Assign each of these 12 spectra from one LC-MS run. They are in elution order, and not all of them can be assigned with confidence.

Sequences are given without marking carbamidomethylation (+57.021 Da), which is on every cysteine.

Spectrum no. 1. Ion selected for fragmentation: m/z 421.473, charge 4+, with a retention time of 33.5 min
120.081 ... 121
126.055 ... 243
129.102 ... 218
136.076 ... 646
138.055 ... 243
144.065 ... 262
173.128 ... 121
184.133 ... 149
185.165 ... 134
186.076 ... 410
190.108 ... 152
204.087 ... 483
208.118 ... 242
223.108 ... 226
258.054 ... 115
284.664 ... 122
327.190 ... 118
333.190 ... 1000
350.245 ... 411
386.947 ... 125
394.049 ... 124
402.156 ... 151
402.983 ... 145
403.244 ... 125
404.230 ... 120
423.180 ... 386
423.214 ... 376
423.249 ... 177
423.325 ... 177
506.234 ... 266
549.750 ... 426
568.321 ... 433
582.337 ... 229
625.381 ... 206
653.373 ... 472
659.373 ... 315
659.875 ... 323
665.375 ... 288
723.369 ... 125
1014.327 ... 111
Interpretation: no confident match

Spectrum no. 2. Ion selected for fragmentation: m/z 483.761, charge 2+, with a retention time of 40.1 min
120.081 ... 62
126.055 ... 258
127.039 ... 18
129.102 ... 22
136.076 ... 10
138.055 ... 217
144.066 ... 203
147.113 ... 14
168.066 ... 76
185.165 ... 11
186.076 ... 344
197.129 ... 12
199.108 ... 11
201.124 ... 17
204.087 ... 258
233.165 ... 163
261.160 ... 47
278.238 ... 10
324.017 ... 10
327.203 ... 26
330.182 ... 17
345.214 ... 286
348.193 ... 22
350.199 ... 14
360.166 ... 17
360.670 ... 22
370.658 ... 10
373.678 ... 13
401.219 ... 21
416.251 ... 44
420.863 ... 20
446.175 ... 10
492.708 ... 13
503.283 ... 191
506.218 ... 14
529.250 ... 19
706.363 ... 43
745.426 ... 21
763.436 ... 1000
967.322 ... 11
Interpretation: FISAPTK + O-linked sugar of composition HexNAc1 (+203.079 Da) (site open) (prob. 90%)
Annotated peaks: y1 = 147.11; y3 = 345.21; y4 = 416.25; y5 = 503.28; b2 = 261.16; b3 = 348.19; y1-H2O = 129.10; y3-H2O = 327.20; b3-H2O = 330.18; b4-H2O = 401.22; a2 = 233.17; ox HexNAc fragment = 138.06; ox HexNAc fragment = 144.07; ox HexNAc-2H2O = 168.07; ox HexNAc-H2O = 186.08; ox HexNAc = 204.09; Y0 = 763.44; internal-PT = 199.11; internal-IS = 201.12; imm F = 120.08

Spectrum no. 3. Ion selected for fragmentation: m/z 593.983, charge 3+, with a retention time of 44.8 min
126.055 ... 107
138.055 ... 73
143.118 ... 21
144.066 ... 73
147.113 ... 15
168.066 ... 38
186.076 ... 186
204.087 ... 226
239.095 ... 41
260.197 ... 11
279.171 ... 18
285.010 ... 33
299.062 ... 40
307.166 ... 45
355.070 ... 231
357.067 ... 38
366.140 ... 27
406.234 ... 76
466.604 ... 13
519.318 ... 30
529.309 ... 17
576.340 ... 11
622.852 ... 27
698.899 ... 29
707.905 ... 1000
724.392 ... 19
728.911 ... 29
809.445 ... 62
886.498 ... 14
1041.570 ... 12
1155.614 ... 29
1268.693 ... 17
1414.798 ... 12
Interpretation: unassigned

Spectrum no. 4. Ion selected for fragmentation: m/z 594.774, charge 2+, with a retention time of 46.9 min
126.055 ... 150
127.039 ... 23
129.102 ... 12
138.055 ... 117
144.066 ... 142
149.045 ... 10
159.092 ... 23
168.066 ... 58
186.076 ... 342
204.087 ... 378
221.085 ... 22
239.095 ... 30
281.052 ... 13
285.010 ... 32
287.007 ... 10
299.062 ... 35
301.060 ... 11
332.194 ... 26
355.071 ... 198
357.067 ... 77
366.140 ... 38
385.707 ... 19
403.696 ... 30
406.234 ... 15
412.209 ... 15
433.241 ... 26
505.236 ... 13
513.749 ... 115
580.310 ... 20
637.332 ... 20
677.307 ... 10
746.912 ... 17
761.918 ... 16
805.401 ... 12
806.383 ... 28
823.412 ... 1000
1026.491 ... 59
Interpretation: WGFT[Glycan:O-HexNAc1Hex1]GQK (prob. 90%)
Annotated peaks: y3 = 332.19; y4 = 433.24; y5 = 580.31; y6 = 637.33; b6 = 677.31; y1-H2O = 129.10; ox HexNAc fragment = 138.06; ox HexNAc fragment = 144.07; ox HexNAc-2H2O = 168.07; ox HexNAc-H2O = 186.08; ox HexNAc = 204.09; ox HexHexNAc = 366.14; Y0(2+) = 412.21; Y1(2+) = 513.75; Y0 = 823.41; Y1 = 1026.49; imm W = 159.09

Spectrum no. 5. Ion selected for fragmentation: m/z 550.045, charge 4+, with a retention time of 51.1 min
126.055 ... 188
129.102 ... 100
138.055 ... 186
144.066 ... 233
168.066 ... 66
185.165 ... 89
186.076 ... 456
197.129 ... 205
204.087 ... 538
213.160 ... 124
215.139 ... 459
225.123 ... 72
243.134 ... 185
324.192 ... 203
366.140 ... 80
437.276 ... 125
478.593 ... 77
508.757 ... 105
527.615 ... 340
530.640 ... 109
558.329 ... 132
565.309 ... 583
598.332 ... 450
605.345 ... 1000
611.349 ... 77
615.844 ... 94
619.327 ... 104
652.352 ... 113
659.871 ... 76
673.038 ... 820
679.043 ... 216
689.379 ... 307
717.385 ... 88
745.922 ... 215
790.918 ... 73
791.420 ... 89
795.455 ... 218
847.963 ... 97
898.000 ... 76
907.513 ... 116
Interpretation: unidentified

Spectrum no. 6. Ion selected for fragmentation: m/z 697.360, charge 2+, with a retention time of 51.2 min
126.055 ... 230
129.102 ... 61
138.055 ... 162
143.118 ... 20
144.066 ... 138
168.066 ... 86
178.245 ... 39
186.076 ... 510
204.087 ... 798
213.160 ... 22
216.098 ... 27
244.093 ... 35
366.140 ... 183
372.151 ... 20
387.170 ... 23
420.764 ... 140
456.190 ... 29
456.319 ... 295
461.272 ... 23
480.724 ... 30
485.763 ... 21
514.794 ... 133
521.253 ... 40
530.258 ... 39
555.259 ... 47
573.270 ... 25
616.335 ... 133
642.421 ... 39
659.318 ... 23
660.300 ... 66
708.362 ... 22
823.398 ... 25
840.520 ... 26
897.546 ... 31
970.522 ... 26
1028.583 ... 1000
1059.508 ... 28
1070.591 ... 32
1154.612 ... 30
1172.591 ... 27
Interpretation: MGPTSVPLVK and O-linked sugar of composition HexNAc1Hex1 (+365.132 Da), position not fixed by the fragments (prob. 90%)
Annotated peaks: y4 = 456.32; y6 = 642.42; y8 = 840.52; y8(2+) = 420.76; y9 = 897.55; b4 = 387.17; b6 = 573.27; y1-H2O = 129.10; b5-H2O = 456.19; b6-H2O = 555.26; ox HexNAc fragment = 138.06; ox HexNAc fragment = 144.07; ox HexNAc-2H2O = 168.07; ox HexNAc-H2O = 186.08; ox HexNAc = 204.09; ox HexHexNAc = 366.14; Y0(2+) = 514.79; Y1(2+) = 616.34; Y0 = 1028.58; internal-LV = 213.16

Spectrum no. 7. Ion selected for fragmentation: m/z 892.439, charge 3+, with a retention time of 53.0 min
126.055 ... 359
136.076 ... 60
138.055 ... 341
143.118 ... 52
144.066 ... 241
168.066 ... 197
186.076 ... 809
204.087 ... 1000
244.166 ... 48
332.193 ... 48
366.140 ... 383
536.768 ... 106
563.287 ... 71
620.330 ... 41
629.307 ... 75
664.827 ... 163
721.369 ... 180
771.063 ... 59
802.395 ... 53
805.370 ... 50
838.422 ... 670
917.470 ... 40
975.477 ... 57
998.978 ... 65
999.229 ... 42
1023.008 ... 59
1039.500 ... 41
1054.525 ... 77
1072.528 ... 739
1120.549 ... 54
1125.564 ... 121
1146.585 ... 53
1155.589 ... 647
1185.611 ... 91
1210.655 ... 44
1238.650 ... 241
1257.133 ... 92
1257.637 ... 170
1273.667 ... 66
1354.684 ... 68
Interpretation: no confident match

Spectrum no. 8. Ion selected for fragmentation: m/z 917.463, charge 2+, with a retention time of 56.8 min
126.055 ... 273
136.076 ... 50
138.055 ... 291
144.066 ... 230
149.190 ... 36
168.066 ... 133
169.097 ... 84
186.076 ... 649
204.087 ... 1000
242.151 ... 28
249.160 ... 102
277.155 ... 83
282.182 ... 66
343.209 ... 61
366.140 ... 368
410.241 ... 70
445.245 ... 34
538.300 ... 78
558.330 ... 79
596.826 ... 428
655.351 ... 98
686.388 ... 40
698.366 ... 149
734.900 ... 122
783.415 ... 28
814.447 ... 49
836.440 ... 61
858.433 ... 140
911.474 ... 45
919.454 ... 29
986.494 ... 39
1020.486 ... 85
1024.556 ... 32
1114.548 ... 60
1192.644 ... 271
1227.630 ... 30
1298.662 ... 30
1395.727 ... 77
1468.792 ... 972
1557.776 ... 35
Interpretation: YLPALQQPQS[Glycan:O-HexNAc1Hex1]PAR (prob. 90%)
Annotated peaks: y3 = 343.21; y6 = 655.35; y7 = 783.42; y8 = 911.47; y9 = 1024.56; y11 = 1192.64; y11(2+) = 596.83; b2 = 277.16; b4 = 445.25; b5 = 558.33; b6 = 686.39; b7 = 814.45; a2 = 249.16; ox HexNAc fragment = 138.06; ox HexNAc fragment = 144.07; ox HexNAc-2H2O = 168.07; ox HexNAc-H2O = 186.08; ox HexNAc = 204.09; ox HexHexNAc = 366.14; Y0(2+) = 734.90; Y1(2+) = 836.44; Y0 = 1468.79; internal-PA = 169.10; internal-LQ = 242.15; internal-LPA = 282.18; internal-PALQ = 410.24; internal-PALQQ = 538.30; imm Y = 136.08

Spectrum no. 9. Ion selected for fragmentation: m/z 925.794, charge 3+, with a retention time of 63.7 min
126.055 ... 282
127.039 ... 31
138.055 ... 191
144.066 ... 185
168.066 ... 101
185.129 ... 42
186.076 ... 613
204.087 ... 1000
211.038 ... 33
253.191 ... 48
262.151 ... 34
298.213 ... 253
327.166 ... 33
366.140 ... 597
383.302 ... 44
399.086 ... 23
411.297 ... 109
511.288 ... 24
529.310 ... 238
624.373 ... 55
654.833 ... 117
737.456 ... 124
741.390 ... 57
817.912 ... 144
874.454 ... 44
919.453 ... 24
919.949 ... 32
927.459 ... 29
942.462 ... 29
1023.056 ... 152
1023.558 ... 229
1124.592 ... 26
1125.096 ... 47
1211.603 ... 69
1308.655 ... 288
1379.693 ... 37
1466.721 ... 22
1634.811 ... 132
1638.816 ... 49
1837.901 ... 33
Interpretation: LAILPASAPPATSNPDPAVSR plus O-linked sugar of composition HexNAc2Hex2 (+730.264 Da), site not determined (prob. 90%)
Annotated peaks: y2 = 262.15; y5 = 529.31; y7 = 741.39; y9 = 942.46; y12 = 1211.60; y13 = 1308.66; y13(2+) = 654.83; y14 = 1379.69; y15 = 1466.72; y17 = 1634.81; y17(2+) = 817.91; y18(2+) = 874.45; b2 = 185.13; b3 = 298.21; b4 = 411.30; b8 = 737.46; a4 = 383.30; ox HexNAc fragment = 138.06; ox HexNAc fragment = 144.07; ox HexNAc-2H2O = 168.07; ox HexNAc-H2O = 186.08; ox HexNAc = 204.09; ox HexHexNAc = 366.14; Y0(2+) = 1023.06; Y1(2+) = 1124.59; internal-PASA = 327.17; Y0(2+) M+1 = 1023.56; Y1(2+) M+1 = 1125.10

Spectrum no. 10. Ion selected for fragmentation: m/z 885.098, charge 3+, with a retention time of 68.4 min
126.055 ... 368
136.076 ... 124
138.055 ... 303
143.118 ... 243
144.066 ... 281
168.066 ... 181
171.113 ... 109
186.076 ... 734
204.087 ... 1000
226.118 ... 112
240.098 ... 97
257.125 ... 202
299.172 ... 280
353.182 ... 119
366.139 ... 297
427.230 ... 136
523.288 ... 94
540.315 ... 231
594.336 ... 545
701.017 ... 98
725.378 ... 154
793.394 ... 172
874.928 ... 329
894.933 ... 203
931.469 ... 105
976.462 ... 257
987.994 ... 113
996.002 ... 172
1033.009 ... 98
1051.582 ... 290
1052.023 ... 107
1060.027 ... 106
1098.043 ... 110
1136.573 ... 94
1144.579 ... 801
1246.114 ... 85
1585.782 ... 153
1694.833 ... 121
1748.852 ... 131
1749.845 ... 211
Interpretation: GIQQLYGGESGFPTKMPPQPR, carrying O-linked sugar of composition HexNAc1Hex1 (+365.132 Da) at an undetermined site (prob. 90%)
Annotated peaks: y5 = 594.34; y6 = 725.38; y9 = 1051.58; y15 = 1585.78; y15(2+) = 793.39; y16 = 1748.85; y16(2+) = 874.93; y17(2+) = 931.47; b2 = 171.11; b3 = 299.17; b4 = 427.23; b5 = 540.32; b16 = 1694.83; b5-NH3 = 523.29; a2 = 143.12; ox HexNAc fragment = 138.06; ox HexNAc fragment = 144.07; ox HexNAc-2H2O = 168.07; ox HexNAc-H2O = 186.08; ox HexNAc = 204.09; ox HexHexNAc = 366.14; Y0(2+) = 1144.58; Y1(2+) = 1246.11; internal-PQ = 226.12; internal-QQ = 257.13; imm Y = 136.08; y16 M+1 = 1749.85

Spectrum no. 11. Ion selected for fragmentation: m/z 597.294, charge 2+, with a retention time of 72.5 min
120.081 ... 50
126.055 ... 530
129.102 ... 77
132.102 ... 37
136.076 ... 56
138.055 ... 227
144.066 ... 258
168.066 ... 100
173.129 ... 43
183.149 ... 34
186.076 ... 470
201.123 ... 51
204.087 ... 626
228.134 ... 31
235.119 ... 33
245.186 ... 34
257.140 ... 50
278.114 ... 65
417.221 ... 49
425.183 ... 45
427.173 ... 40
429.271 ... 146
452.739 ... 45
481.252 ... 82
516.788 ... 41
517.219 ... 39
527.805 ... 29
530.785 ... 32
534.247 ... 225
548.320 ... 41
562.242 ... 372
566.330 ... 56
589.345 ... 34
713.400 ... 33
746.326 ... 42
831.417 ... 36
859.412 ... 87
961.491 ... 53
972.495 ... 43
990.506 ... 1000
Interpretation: YNFHPS[Glycan:O-HexNAc1]LL (prob. 90%)
Annotated peaks: y1 = 132.10; y2 = 245.19; y4 = 429.27; y5 = 566.33; y6 = 713.40; b2 = 278.11; b3 = 425.18; b4 = 562.24; b6 = 746.33; b7 = 859.41; y5-H2O = 548.32; a4 = 534.25; a7 = 831.42; ox HexNAc fragment = 138.06; ox HexNAc fragment = 144.07; ox HexNAc-2H2O = 168.07; ox HexNAc-H2O = 186.08; ox HexNAc = 204.09; Y0 = 990.51; internal-SL-CO = 173.13; internal-SL = 201.12; internal-HP = 235.12; imm F = 120.08; imm Y = 136.08

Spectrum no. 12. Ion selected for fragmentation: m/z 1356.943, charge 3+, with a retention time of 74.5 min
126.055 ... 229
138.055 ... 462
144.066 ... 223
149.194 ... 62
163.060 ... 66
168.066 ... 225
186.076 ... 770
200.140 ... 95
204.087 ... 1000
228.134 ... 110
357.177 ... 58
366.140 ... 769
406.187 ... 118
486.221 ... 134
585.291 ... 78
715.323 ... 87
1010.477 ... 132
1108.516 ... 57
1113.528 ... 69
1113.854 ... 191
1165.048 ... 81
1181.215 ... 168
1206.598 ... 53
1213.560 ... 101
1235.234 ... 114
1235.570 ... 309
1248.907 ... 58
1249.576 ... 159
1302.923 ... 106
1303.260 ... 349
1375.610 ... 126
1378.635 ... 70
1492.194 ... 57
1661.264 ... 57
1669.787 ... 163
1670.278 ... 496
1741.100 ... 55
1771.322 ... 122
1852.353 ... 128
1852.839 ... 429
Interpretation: not identified

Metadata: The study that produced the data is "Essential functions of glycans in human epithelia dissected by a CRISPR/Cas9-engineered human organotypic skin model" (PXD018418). The sample derives from Homo sapiens. Cell lysis in RapiGest, reduction/alkylation, trypsin/chymotrypsin/Glu-C digestion, C18 cleanup, neuraminidase, Jacalin LWAC enrichment of O-GalNAc glycopeptides, high-pH reversed-phase fractionation; Orbitrap Fusion Lumos with ETD/HCD. Digest: trypsin. Which instrument? Orbitrap Fusion Lumos.